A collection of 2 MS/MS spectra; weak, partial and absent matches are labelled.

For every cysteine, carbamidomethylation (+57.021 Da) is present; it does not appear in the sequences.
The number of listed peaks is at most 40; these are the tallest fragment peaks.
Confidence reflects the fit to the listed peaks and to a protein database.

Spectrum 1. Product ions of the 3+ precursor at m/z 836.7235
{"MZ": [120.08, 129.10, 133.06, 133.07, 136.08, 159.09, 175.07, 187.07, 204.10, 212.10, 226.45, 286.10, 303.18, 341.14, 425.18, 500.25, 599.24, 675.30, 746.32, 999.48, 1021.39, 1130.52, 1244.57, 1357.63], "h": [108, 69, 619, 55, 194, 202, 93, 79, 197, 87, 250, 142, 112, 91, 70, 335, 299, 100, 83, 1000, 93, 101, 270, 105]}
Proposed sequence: [Formyl]-EQQNAFYEILNMPNLNEEQR
Reliability: 0.40
Not ruled out: something unlisted (0.60)
Matched peaks: y2 = 303.18, y5 = 675.30, y8 = 999.48, y8^2+ = 500.25, y9 = 1130.52, y10 = 1244.57, y11 = 1357.63, b2 = 286.10, b5 = 599.24, b6 = 746.32, b8-17 = 1021.39, int PN = 212.10, imm. F = 120.08, imm. Y = 136.08

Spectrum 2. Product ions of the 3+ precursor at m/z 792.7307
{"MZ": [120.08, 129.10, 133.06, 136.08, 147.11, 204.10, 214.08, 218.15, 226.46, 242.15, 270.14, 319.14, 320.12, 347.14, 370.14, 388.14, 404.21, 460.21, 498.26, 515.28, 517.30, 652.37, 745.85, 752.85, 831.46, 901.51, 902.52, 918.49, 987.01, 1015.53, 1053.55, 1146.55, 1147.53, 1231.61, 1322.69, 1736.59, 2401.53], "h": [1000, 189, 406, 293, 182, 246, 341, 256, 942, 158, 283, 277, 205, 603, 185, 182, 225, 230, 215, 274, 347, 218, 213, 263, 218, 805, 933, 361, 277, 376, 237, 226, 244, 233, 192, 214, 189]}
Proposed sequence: [Formyl]-NGFIQSLKDDPSQSTNVLGEAK
Reliability: 0.35
Not ruled out: something unlisted (0.65)
Matched peaks: y1 = 147.11, y2 = 218.15, y4 = 404.21, y5 = 517.30, y8 = 831.46, y9 = 918.49, y19^2+ = 1015.53, b3 = 347.14, b4 = 460.21, b10 = 1146.55, y1-18 = 129.10, a3 = 319.14, imm. F = 120.08

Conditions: The sample originates from Homo sapiens. CXCR4 or IgG immunoprecipitates (25 µg) reduced with TCEP, alkylated with iodoacetamide, trypsin-digested 16 h at 37 °C, C18 desalted. Sample details: material: breast cancer cells; treatment: IgG control immunoprecipitation. Cleavage enzyme: trypsin. Tandem mass spectra were obtained on Q Exactive HF by means of HCD fragmentation.